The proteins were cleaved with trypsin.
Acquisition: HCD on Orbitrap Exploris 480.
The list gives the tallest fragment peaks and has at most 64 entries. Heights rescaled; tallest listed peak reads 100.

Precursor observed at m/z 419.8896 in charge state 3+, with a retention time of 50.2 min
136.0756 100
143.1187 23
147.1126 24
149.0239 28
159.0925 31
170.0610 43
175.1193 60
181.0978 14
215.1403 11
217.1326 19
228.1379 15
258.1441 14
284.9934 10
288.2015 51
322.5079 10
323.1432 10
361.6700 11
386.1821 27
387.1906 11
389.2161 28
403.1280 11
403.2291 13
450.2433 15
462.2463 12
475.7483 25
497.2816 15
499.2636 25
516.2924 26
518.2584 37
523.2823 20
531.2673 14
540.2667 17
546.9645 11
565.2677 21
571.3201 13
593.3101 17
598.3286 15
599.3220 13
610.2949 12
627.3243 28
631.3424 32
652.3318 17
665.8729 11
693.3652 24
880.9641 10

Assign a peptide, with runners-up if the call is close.
NRDLQLEVDR
How sure: 99%

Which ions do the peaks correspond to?
175.1193,y1
389.2161,y3
518.2584,y4
631.3424,y5
386.1821,b3
499.2636,b4
627.3243,b5
610.2949,b5-NH3